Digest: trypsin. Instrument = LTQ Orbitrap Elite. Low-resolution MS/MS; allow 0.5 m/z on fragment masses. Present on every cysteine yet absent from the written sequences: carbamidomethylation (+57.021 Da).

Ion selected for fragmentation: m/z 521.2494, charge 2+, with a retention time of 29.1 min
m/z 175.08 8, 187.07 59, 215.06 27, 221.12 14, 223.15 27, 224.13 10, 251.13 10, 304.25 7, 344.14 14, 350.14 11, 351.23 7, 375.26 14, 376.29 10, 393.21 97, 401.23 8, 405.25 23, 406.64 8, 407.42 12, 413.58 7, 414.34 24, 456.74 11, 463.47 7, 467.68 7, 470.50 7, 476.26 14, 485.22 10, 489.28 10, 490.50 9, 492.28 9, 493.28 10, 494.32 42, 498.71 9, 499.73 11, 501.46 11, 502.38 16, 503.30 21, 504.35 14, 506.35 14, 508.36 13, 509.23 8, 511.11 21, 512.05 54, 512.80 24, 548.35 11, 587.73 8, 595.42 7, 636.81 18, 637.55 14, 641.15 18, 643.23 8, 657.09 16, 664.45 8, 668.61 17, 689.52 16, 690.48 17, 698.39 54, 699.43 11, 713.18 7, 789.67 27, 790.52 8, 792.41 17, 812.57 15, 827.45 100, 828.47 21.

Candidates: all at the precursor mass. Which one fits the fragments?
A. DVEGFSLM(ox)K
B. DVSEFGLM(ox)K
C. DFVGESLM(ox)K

Final answer: A, DVEGFSLM(ox)K. b and y ions with a match: 12 for A, 5 for B and 4 for C.

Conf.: 0.99
Assigned peaks: 187.07 a2, 215.06 b2, 344.14 b3, 401.23 b4, 414.34 y7++, 476.26 y4-H2O, 494.32 y4, 512.05 precursor-H2O++, 548.35 b5, 698.39 y6, 699.43 y6 13C, 827.45 y7, 828.47 y7 13C